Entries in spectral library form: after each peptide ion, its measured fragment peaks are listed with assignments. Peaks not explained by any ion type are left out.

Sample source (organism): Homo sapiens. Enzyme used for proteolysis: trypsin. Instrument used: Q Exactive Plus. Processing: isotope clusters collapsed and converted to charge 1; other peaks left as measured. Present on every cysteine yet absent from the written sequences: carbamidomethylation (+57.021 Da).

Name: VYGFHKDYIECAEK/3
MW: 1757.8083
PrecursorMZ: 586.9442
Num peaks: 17
129.1019 38 y1-H2O
130.0859 16 y1-NH3
136.0753 100 imm(Y)
147.1124 20 y1
235.1432 37 a2
258.1438 15 y2-H2O
276.1538 10 y2
342.1541 13 internal GFH
347.1914 9 y3
507.2213 20 y4
636.2631 20 y5
912.4097 13 y7
1027.4346 31 y8
1155.5308 32 y9
1292.5905 34 y10
1496.6761 42 y12
1659.7426 23 y13
Match confidence: 0.99

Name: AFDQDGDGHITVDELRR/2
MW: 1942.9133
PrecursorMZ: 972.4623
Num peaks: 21
175.1186 17 y1
195.0880 2 internal GH
215.1020 3 internal VD
244.0919 2 internal DQ
444.3022 2 y3
556.3212 1 y4-NH3
573.3467 14 y4
854.8907 1 y15-NH3 2+
871.4628 5 y7-NH3
888.4941 1 y7
943.3489 2 b9
963.4464 4 prec-H2O 2+
963.9583 9 prec-NH3 2+
1056.4302 1 b10
1195.6511 67 y10
1349.6794 4 y12-H2O
1367.6992 48 y12
1371.5834 5 b13
1593.7642 12 y14-NH3
1610.7874 16 y14
1943.9169 100 prec
Match confidence: 0.99

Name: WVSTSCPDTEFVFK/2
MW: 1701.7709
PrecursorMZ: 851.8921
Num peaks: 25
120.0801 8 imm(F)
129.1016 7 y1-H2O
130.0847 3 y1-NH3
133.0417 6 imm(C(cam))
147.1113 3 y1
159.0901 31 imm(W)
189.0852 2 internal ST
258.1576 100 a2
286.1528 18 b2
294.1780 12 y2
314.1324 5 internal PDT
373.1830 4 b3
378.1595 4 internal TEF
393.2456 5 y3
443.1742 9 internal PDTE
540.3156 15 y4
590.2393 11 internal PDTEF
669.3539 3 y5
689.3061 11 internal PDTEFV
770.4000 14 y6
982.4777 56 y8
1142.5095 11 y9
1229.5424 14 y10
1330.5868 5 y11
1417.6143 50 y12
Match confidence: 0.99